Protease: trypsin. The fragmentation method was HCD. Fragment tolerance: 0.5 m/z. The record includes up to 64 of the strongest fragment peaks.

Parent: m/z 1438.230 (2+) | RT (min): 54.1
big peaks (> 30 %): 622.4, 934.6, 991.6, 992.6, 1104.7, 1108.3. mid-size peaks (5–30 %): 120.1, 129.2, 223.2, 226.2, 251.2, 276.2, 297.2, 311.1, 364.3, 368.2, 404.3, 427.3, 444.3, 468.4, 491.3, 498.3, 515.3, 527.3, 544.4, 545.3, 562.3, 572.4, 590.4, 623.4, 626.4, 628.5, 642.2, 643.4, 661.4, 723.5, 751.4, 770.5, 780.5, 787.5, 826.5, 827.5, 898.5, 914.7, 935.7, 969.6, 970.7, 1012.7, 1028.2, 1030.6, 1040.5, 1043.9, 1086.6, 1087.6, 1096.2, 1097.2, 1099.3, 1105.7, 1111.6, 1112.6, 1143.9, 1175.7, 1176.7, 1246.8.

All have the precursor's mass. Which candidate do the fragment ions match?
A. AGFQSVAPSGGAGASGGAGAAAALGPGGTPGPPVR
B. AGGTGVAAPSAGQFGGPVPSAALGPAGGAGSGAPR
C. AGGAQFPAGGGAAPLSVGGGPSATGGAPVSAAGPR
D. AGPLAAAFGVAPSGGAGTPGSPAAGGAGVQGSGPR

A
Compare the matched b and y ions: 20 for A, 3 for B, 4 for C and 3 for D.

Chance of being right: 0.99
Annotated peaks: {"y11": 991.6, "y6": 622.4, "y28 2+": 1108.3, "y10": 934.6, "y12": 1104.7, "y11 13C": 992.6, "y29 2+": 1143.9, "y10 13C": 935.7, "b2": 129.2, "y13": 1175.7, "F immonium": 120.1, "b7": 661.4, "b7-H2O": 643.4, "y12 13C": 1105.7, "y6 13C": 623.4, "b13": 1087.6, "b6-H2O": 572.4, "b4": 404.3, "y4": 468.4, "b3": 276.2, "a6": 562.3, "b6": 590.4, "y19 2+": 787.5, "y14": 1246.8, "y8": 780.5, "b5": 491.3, "y13 13C": 1176.7, "y7": 723.5, "b12": 1030.6}